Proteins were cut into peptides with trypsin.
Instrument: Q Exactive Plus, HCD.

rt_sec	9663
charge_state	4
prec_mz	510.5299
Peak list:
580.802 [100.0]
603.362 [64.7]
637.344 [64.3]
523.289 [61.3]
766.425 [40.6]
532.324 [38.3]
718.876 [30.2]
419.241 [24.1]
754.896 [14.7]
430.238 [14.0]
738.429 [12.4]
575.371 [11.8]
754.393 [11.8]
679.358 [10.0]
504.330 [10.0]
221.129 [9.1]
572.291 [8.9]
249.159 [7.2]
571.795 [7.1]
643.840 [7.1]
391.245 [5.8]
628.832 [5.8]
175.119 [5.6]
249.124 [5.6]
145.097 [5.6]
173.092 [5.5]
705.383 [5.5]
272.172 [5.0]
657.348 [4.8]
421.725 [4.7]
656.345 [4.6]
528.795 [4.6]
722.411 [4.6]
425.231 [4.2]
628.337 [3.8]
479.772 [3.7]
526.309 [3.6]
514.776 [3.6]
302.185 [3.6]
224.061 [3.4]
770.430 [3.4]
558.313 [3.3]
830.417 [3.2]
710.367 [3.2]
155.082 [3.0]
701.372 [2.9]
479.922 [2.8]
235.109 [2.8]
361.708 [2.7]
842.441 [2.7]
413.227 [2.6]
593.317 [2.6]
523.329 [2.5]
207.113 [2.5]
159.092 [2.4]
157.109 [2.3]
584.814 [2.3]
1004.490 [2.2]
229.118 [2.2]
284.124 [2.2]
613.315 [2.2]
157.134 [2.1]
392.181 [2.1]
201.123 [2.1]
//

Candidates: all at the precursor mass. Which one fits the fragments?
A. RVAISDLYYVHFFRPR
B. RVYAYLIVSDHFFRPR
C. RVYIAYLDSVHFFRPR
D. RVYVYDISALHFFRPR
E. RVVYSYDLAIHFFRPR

RVYIAYLDSVHFFRPR (C). Matches (b and y ions) = 7 for A, 11 for B, 18 for C, 7 for D and 6 for E.

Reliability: high
Annotation: {"157.109": "y1-H2O", "175.119": "y1", "201.123": "internal LD-CO", "207.113": "internal AY-CO", "229.118": "internal LD", "235.109": "internal AY", "272.172": "y2", "302.185": "b5++", "361.708": "y5++", "391.245": "a3", "392.181": "internal YLD", "419.241": "b3", "421.725": "y6-NH3++", "425.231": "y10+++", "430.238": "y6++", "479.772": "y7++", "504.330": "a4", "514.776": "y8-NH3++", "523.289": "y8++", "532.324": "b4", "558.313": "y4-NH3", "571.795": "y9-H2O++", "572.291": "y9-NH3++", "580.802": "y9++", "603.362": "b5", "628.337": "y15+++", "628.832": "y10-NH3++", "637.344": "y10++", "705.383": "y5-NH3", "710.367": "y11-NH3++", "718.876": "y11++", "722.411": "y5", "738.429": "a6", "754.393": "y12++", "754.896": "y12++ 13C", "766.425": "b6", "842.441": "y6-NH3"}